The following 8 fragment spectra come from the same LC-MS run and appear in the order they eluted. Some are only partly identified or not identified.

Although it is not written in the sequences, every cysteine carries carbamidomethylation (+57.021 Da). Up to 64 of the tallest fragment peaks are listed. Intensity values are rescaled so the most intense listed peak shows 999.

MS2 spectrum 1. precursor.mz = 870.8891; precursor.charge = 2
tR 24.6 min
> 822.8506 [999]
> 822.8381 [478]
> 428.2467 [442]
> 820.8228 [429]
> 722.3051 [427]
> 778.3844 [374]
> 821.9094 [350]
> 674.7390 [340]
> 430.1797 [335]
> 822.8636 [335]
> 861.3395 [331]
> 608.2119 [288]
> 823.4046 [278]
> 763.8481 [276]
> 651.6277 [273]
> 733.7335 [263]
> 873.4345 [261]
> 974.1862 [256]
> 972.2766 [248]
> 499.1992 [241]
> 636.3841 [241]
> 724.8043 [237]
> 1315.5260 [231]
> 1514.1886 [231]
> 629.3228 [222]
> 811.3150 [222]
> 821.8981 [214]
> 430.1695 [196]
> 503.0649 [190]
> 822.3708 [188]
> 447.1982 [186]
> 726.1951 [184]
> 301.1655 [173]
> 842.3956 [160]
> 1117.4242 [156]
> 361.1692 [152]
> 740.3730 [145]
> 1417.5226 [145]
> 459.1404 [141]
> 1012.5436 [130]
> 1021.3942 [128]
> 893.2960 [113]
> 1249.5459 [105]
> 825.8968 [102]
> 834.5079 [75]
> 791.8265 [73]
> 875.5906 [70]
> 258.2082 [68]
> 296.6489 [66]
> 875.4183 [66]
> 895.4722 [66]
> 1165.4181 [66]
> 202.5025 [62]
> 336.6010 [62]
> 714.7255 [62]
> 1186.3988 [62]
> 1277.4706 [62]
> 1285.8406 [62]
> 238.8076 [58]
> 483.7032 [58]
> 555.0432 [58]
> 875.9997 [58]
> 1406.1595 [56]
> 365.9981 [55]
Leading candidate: S(+79.97)QSRSNS(+79.97)PLPVPPSK
Certainty: doubtful, 35%
Could also be: S(+79.97)QSRS(+79.97)NSPLPVPPSK - doubtful, 10%; S(+79.97)QS(+79.97)RSNSPLPVPPSK - doubtful, 5%
Too few site-determining ions to place the modification firmly.
Measured neutral mass: 1739.764 Da
Fragment annotation, assuming the first: {"y4": 428.2467, "b5-H2O": 608.2119, "y14-H2O²⁺": 778.3844, "parent-H3PO4²⁺": 821.8981, "y8": 834.5079, "b9": 1117.4242}

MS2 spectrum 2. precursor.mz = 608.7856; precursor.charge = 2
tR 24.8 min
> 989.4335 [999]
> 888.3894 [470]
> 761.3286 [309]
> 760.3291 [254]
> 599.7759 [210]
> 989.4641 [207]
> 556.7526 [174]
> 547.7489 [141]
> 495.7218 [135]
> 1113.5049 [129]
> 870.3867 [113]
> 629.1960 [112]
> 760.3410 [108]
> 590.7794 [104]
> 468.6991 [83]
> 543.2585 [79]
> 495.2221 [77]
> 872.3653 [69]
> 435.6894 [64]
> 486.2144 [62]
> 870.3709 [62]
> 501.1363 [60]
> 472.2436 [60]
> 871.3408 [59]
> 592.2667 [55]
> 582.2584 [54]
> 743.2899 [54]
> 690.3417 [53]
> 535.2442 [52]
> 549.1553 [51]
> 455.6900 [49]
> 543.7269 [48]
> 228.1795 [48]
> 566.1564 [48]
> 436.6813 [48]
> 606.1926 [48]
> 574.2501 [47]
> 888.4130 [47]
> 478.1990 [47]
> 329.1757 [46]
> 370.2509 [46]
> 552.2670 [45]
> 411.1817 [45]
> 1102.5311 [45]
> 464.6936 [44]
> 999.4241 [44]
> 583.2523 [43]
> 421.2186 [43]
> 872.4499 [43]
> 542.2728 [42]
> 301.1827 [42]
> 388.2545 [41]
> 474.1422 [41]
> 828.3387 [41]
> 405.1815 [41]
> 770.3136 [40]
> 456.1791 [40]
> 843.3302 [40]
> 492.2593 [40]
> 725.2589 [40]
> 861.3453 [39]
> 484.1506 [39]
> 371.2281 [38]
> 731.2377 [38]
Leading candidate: NLTQY(+79.97)EQLK
Certainty: confident, 99%
Matched intensity: 44%; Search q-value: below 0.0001; Measured neutral mass: 1215.557 Da
Fragment annotation: {"a3": 301.1827, "y3-NH3": 371.2281, "y3": 388.2545, "y6-H2O²⁺": 435.6894, "y7-H2O²⁺": 486.2144, "y7²⁺": 495.2221, "int(QY(+79.97)E)": 501.1363, "y8-NH3²⁺": 543.2585, "parent-H2O²⁺": 599.7759, "int(QY(+79.97)EQ)": 629.1960, "y5": 760.3291, "y6-H2O": 870.3709, "y6": 888.3894, "y7": 989.4335, "y8": 1102.5311}

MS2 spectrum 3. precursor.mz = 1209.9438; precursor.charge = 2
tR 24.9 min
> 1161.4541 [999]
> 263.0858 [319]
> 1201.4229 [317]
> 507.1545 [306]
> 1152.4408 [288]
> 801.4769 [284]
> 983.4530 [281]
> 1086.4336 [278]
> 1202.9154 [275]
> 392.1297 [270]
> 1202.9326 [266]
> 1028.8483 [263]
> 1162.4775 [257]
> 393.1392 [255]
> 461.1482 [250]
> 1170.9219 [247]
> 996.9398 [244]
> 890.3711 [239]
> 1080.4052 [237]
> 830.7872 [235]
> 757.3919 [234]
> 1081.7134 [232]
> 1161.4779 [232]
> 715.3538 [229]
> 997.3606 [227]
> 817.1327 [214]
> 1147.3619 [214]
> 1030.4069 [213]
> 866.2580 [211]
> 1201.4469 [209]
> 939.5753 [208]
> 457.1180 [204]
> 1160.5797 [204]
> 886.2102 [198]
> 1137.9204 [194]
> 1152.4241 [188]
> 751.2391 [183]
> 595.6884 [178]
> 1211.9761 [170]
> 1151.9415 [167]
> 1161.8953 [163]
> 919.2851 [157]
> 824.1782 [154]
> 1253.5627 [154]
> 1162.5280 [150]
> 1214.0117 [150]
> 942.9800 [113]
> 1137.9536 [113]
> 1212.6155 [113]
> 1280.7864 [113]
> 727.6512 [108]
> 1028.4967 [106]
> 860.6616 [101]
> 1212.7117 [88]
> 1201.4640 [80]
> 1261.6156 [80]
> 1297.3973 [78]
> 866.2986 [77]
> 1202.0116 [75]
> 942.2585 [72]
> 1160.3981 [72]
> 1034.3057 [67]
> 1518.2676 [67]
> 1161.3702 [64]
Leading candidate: QIRPCTSLS(+79.97)DGEEDEDDEDE
Certainty: tentative, 40%
Could also be: QIRPCTS(+79.97)LSDGEEDEDDEDE - doubtful, 35%; QIRPCT(+79.97)SLSDGEEDEDDEDE - doubtful, 10%
Too few site-determining ions to place the modification firmly.
Measured neutral mass: 2417.873 Da
Fragment annotation, assuming the first: {"y2": 263.0858, "y3": 392.1297, "y4": 507.1545, "y6": 751.2391, "y7": 866.2580, "parent-NH3²⁺": 1201.4229}

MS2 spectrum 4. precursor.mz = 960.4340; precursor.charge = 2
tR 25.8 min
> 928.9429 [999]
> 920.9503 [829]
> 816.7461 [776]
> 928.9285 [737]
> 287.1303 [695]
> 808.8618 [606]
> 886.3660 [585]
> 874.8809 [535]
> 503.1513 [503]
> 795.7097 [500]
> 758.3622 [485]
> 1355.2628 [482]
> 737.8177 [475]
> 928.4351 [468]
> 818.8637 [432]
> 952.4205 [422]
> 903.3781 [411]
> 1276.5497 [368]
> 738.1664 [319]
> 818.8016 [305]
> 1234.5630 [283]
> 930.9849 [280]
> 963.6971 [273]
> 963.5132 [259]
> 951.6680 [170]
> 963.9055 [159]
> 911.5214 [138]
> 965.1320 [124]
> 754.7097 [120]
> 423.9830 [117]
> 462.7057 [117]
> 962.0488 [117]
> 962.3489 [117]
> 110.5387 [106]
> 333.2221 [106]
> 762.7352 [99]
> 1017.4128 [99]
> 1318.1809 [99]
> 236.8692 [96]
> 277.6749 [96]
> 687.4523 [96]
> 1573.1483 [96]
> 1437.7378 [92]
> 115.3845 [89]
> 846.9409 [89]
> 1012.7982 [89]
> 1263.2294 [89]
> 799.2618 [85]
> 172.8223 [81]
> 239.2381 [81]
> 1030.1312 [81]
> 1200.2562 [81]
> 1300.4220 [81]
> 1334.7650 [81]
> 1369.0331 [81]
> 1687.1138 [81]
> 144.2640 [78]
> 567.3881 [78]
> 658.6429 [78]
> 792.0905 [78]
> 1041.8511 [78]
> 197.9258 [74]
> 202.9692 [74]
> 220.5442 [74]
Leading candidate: TGQPM(+15.99)INLY(+79.97)TDRETGK
Certainty: tentative, 40%
Could also be: TGQPM(+15.99)INLYTDRET(+79.97)GK - doubtful, 10%; TGQPM(+15.99)INLYT(+79.97)DRETGK - doubtful, 5%
Too few site-determining ions to place the modification firmly.
Measured neutral mass: 1918.853 Da
Fragment annotation, assuming the first: {"b3": 287.1303, "b7": 758.3622, "y13-NH3²⁺": 808.8618, "parent-CH4SO²⁺": 928.4351, "parent-CH4SO²⁺ isotope": 928.9285, "parent-CH4SO²⁺ isotope": 928.9429, "y10": 1276.5497}

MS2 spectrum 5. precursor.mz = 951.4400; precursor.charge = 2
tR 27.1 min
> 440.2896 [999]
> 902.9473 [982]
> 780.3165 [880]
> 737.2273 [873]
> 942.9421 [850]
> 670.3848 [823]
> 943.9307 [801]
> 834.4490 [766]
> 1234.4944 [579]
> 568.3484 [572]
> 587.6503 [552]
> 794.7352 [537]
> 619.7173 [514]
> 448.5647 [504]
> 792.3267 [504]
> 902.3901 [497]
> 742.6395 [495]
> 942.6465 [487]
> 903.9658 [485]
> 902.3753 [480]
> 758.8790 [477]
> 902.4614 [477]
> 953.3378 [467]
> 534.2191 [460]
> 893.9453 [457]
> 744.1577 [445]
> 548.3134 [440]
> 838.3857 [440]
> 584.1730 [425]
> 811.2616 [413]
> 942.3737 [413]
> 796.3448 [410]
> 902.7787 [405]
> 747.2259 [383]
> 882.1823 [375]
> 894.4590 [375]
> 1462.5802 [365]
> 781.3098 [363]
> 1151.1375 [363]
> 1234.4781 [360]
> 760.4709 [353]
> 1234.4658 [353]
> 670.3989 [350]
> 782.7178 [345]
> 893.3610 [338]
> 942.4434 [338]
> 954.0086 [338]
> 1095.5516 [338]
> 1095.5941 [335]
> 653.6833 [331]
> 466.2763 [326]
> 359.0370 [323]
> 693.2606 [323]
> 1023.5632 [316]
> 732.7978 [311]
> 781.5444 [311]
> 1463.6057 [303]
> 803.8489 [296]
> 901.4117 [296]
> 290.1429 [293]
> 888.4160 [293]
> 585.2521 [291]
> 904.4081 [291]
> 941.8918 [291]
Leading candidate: NILVQTPESES(+79.97)PQSHR
Certainty: tentative, 40%
Could also be: NILVQTPESESPQS(+79.97)HR - doubtful, 10%
Too few site-determining ions to place the modification firmly.
Measured neutral mass: 1900.865 Da
Fragment annotation, assuming the first: {"b4": 440.2896, "b5": 568.3484, "parent-H3PO4²⁺": 902.4614, "parent-H2O²⁺": 942.4434, "parent-NH3²⁺": 942.9421, "y12": 1462.5802}

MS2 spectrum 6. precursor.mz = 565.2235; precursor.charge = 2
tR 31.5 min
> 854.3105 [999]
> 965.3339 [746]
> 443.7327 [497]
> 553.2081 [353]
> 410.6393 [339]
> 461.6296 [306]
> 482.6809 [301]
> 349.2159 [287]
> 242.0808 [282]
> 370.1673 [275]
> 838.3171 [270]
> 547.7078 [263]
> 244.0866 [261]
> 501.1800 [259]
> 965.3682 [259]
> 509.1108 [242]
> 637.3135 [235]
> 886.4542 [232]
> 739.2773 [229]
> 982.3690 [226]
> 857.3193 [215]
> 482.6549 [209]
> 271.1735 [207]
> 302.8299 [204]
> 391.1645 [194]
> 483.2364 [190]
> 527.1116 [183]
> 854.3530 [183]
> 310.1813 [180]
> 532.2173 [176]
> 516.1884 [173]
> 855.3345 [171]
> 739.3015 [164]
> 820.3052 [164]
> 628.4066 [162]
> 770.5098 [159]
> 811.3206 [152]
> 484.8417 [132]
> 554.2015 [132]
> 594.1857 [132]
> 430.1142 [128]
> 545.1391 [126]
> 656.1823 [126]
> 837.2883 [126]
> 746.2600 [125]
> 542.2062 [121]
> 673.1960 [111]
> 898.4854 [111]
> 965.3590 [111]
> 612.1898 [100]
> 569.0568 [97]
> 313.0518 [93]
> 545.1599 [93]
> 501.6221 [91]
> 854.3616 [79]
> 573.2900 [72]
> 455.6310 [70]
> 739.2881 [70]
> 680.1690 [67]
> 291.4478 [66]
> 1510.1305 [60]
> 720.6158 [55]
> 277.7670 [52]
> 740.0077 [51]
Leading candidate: FQDWY(+79.97)YK
Certainty: fairly confident, 85%
Could also be: FQDWYY(+79.97)K - doubtful, 15%
Too few site-determining ions to place the modification firmly.
Matched intensity: 25%; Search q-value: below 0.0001; Measured neutral mass: 1128.432 Da
Fragment annotation, assuming the first: {"y2": 310.1813, "b3": 391.1645, "y6-H2O²⁺": 482.6809, "y3": 553.2081, "y4": 739.2881, "y5-NH3": 837.2883, "y5": 854.3105, "b6-H2O": 965.3339, "y6": 982.3690}

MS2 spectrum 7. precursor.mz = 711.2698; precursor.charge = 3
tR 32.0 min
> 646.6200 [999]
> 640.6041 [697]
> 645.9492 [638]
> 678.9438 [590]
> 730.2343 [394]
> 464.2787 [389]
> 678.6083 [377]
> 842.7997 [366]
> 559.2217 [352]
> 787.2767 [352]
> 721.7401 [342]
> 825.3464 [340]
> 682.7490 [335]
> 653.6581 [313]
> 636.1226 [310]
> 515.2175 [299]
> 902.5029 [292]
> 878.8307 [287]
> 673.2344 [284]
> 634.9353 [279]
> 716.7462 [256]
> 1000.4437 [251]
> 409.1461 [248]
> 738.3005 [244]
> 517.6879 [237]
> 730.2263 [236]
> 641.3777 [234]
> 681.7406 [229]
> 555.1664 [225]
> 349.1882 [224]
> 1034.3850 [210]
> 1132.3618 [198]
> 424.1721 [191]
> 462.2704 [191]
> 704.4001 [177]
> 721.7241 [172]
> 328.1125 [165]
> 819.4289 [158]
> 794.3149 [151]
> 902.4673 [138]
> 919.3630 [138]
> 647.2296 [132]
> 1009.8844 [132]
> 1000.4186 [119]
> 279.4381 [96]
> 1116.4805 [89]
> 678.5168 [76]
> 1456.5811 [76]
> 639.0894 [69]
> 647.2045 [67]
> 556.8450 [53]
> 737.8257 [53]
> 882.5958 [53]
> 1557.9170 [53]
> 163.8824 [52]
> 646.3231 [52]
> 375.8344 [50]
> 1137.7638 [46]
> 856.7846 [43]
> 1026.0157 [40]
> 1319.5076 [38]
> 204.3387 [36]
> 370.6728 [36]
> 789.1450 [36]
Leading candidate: NDREYDS(+79.97)GDT(+79.97)DEIIAMK
Certainty: fairly confident, 90%
Could also be: NDREY(+79.97)DSGDT(+79.97)DEIIAMK - doubtful, 5%
Too few site-determining ions to place the modification firmly.
Matched intensity: 28%; Measured neutral mass: 2130.788 Da
Fragment annotation, assuming the first: {"y3": 349.1882, "y4": 462.2704, "b4": 515.2175, "b9-H3PO4²⁺": 517.6879, "parent-H3PO4³⁺": 678.6083, "parent-H3PO4³⁺ isotope": 678.9438, "y6": 704.4001, "b12-H3PO4²⁺": 730.2343, "y7": 819.4289, "b15-H3PO4²⁺": 878.8307, "y8-H3PO4": 902.4673, "b8-H3PO4": 919.3630, "y8": 1000.4437, "b9-H3PO4": 1034.3850, "b9": 1132.3618}

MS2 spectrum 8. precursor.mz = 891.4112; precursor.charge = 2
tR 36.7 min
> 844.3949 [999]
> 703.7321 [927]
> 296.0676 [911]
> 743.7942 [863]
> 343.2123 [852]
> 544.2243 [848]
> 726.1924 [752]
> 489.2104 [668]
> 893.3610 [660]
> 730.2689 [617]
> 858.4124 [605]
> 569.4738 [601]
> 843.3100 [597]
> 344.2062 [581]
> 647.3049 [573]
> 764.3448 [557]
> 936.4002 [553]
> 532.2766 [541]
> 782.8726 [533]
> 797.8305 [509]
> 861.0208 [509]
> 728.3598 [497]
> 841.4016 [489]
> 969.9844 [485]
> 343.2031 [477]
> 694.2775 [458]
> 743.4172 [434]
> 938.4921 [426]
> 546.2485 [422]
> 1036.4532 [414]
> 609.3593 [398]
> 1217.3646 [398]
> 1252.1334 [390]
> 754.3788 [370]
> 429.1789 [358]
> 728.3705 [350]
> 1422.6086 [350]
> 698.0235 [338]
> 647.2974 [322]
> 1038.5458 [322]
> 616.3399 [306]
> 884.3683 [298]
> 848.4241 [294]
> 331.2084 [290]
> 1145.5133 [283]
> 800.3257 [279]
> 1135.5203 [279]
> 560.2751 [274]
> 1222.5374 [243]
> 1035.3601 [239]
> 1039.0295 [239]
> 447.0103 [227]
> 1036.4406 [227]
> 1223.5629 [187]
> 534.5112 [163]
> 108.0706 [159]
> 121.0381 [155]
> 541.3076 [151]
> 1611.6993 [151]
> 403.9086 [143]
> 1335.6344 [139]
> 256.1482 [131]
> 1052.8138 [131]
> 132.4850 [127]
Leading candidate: SMEVLSVT(+79.97)DGGSPVPAR
Certainty: tentative, 45%
Could also be: SMEVLSVTDGGS(+79.97)PVPAR - tentative, 45%
Too few site-determining ions to place the modification firmly.
Measured neutral mass: 1780.808 Da
Fragment annotation, assuming the first: {"y3": 343.2123, "b4-H2O": 429.1789, "a5": 532.2766, "b5": 560.2751, "b6": 647.3049, "b7-H2O": 728.3598, "y10": 1036.4406, "y11": 1135.5203, "b12-H3PO4": 1145.5133, "y12": 1222.5374, "y13": 1335.6344}

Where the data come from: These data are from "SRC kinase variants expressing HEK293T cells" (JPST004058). Organism of origin: Homo sapiens. The sample: strain: HEK293T; material: cell lysate; extract: TiO2 phosphopeptide enrichment. The enzyme used for digestion was trypsin.